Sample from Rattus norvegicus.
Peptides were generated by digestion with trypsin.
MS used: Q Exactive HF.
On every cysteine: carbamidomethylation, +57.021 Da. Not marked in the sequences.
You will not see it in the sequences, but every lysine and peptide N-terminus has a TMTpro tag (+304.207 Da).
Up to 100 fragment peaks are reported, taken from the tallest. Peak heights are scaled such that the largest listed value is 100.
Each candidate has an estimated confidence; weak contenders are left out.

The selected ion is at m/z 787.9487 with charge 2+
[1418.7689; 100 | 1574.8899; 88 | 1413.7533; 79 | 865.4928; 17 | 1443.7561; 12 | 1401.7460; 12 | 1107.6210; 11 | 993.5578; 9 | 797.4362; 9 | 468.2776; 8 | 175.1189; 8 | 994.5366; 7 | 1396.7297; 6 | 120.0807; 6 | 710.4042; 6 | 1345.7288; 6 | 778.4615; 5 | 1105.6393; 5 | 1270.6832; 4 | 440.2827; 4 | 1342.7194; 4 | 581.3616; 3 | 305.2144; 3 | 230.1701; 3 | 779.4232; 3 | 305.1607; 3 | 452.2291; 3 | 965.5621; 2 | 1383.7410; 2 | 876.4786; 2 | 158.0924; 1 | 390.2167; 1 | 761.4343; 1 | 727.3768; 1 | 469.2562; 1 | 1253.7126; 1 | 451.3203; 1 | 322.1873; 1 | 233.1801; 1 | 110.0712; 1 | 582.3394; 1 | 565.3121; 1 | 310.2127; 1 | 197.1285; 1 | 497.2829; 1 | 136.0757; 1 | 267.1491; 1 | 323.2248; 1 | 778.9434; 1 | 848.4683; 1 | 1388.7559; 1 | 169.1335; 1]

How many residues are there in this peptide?
Residues: 10.

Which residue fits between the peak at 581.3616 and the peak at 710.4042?
Observed 129.0426, residue mass 129.0426, matched to glutamate (E).

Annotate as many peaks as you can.
imm F: 120.0807
imm Y: 136.0757
y1-NH3: 158.0924
y1: 175.1189
y2-NH3: 305.1607
whole tag: 305.2144
int PVL: 310.2127
y2: 322.1873
a1: 440.2827
y3-NH3: 452.2291
b1: 468.2776
y3: 469.2562
y4-NH3: 565.3121
b2: 581.3616
y4: 582.3394
b3: 710.4042
y6-NH3: 761.4343
y6: 778.4615
p-H2O 2+: 778.9434
b4: 797.4362
y7-NH3: 848.4683
y7: 865.4928
b5-H2O: 876.4786
a6: 965.5621
b6: 993.5578
y8: 994.5366
y9: 1107.6210
b8: 1253.7126
p: 1574.8899

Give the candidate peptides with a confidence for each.
YIESPVLFFR, 99%